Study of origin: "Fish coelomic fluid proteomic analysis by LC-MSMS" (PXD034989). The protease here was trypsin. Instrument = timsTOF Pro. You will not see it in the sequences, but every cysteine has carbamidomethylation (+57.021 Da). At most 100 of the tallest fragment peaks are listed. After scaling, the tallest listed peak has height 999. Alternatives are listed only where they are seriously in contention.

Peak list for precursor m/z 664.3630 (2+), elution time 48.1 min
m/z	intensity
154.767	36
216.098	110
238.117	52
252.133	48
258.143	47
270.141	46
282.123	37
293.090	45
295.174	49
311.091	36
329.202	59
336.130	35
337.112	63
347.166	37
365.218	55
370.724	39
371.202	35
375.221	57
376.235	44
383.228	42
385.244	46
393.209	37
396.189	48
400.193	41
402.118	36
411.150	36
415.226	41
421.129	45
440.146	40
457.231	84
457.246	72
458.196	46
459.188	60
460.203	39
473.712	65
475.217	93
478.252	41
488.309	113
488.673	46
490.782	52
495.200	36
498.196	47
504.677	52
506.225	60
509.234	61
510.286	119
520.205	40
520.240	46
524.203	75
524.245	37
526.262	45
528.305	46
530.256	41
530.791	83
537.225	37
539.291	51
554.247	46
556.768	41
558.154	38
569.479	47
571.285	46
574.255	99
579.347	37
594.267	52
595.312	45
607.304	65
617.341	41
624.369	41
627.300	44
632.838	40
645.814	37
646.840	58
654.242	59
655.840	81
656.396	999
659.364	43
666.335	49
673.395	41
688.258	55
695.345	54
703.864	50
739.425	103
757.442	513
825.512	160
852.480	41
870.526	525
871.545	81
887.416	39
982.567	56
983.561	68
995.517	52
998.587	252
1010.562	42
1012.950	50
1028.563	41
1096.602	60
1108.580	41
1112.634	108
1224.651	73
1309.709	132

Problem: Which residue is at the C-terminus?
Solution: K, that is, lysine.

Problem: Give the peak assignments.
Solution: 375.22 y3; 488.31 y4; 656.40 y6; 757.44 y7; 870.53 y8; 998.59 y9; 1112.63 y10; 216.10 b2; 458.20 b4; 571.29 b5; 739.43 y7-H2O; 554.25 b5-NH3; 655.84 prec-NH3²⁺; 383.23 int. LTPA

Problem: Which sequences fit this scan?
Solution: NTNQLTPAILDK (prob. 99%)

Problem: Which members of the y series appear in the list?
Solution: y3, y4, y6, y7, y8, y9 and y10.

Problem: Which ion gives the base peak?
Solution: The peak at m/z 656.396 is the ion y6, which here means the last 6 residues (PAILDK), charge 1+.

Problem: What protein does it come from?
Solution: Alpha-2-macroglobulin-like isoform X1 (LOC106599898, A0ABM3E324, Salmo salar), residues 1008 to 1019; the same sequence is also encoded elsewhere (other genes: 2).